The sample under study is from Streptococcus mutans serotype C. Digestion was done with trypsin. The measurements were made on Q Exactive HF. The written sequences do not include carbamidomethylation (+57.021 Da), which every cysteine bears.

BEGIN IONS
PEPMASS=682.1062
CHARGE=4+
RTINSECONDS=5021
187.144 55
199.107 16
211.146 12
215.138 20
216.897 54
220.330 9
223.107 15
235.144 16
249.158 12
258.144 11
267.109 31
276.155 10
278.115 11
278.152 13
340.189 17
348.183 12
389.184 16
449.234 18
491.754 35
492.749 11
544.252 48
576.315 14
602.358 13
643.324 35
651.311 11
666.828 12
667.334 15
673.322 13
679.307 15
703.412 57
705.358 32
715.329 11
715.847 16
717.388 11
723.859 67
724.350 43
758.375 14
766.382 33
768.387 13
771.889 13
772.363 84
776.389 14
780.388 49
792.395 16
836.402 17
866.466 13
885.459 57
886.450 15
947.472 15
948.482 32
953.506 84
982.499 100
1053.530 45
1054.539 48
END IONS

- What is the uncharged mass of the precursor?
  It comes to 2724.396 Da, via (m/z − 1.00728) × 4.

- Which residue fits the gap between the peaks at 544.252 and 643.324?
  The step is 99.072; valine (V) has residue mass 99.068 and matches it.

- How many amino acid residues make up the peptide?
  Length: 25 residues.

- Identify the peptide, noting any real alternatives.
  - TPNGELGVLANHENLIAPLEVHEMK	very high, 99%

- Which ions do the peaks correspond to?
  y2+ +MK 278.152 | y4+ +HE 544.252 | y5+ +V 643.324 | y6+ +E 772.363 | y8+ +PL 982.499 | y8++ 491.754 | y9+ +A 1053.530 | b2+ +TP 199.107 | b8+ 768.387 | b13++ 666.828 | b15++ +NL 780.388 | y3-H2O+ 389.184 | b7-H2O+ 651.311 | b14-NH3++ 715.329 | internal PL 211.146 | internal HE 267.109 | internal PLEVH 576.315 | internal PLEVHE 705.358 | b13++ iso1 667.334 | y9+ iso1 1054.539

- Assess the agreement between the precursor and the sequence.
  A theoretical m/z of 682.1049 puts the error at +1.9 ppm.